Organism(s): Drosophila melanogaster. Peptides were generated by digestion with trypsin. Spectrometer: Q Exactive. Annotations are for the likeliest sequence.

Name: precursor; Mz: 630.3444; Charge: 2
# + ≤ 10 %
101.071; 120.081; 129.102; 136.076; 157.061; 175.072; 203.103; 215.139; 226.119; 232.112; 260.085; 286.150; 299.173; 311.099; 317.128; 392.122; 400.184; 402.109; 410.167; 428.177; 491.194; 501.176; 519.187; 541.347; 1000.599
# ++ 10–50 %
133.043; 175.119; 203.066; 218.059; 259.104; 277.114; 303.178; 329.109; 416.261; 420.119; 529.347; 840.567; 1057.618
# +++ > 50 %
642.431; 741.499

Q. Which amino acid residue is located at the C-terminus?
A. That is arginine (R).

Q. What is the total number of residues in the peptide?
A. 11 residues in total.

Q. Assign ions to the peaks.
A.
175.12  y1 +R
303.18  y2 +Q
416.26  y3 +L
529.35  y4 +L
642.43  y5 +L
741.50  y6 +V
840.57  y7 +V
1000.60  y8 +C[Carbamidomethyl]
1057.62  y9 +G
203.07  b2 +SD
260.09  b3 +G
420.12  b4 +C[Carbamidomethyl]
519.19  b5 +V
286.15  y2-NH3
402.11  b4-H2O
501.18  b5-H2O
175.07  a2
392.12  a4
491.19  a5
218.06  internal-GC[Carbamidomethyl]
317.13  internal-GC[Carbamidomethyl]V
101.07  immonium Q
133.04  immonium C(cam)

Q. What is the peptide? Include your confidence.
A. SDGC[Carbamidomethyl]VVLLLQR (prob. 0.99)

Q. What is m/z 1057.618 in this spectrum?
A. Identity of m/z 1057.618: y9 - the last 9 residues (GCVVLLLQR), charge 1+.

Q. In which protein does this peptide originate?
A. Fatty acid synthase (FASN1, B7Z001), residues 365 to 375 (other genes whose proteins hold it: 1).

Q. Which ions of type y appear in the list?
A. y1, y2, y3, y4, y5, y6, y7, y8 and y9.

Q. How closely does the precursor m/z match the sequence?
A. m/z calculated: 630.3425. Resulting error: +3.1 ppm.